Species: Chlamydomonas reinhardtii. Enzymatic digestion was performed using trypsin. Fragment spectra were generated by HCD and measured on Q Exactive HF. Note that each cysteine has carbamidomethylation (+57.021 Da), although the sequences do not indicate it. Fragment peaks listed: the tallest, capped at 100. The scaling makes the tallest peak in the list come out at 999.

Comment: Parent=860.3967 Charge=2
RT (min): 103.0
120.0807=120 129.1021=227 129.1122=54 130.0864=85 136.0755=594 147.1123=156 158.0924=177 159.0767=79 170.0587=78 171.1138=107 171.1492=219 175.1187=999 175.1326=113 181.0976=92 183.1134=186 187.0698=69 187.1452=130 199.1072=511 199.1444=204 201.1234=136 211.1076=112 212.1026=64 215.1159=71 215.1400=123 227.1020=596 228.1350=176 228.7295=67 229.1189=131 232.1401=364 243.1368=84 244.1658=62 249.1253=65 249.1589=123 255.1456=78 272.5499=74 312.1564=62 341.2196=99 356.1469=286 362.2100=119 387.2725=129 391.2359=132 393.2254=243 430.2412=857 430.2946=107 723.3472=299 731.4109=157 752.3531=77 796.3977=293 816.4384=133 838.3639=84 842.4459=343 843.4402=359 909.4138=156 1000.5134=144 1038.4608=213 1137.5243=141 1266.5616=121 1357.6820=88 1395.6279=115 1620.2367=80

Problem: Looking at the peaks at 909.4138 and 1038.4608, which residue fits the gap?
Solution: Measured gap 129.0470 versus residue mass 129.0426: a match to glutamate (E).

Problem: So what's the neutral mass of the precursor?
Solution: 1718.779 Da, i.e. (m/z − 1.00728) × 2.

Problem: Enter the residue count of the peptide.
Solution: The peptide has 15 residues.

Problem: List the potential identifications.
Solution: {"LNPEEVEADTNDAFR": "99%"}

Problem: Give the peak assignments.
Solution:
ion	m/z
y(1)	175.1187
y(6)	723.3472
internal-PEE	356.1469
y(3)	393.2254
y(9)	1038.4608
y(1)-NH3	158.0924
b(2)	228.1350
y(8)	909.4138
y(10)	1137.5243
y(11)	1266.5616
immonium F	120.0807
y(12)	1395.6279
b(2)-NH3	211.1076
y(7)	838.3639

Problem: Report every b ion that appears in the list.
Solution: b2.

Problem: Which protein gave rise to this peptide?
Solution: Dynein axonemal heavy chain 7 (CHLRE_02g141606v5, A0A2K3E486), residues 901 to 915; it is shared, with other genes numbering 1.

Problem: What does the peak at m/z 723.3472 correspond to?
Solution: The annotation at m/z 723.3472 is y(6), which stands for the last 6 residues (TNDAFR), charge 1+.

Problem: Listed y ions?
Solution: y1, y3, y6, y7, y8, y9, y10, y11 and y12.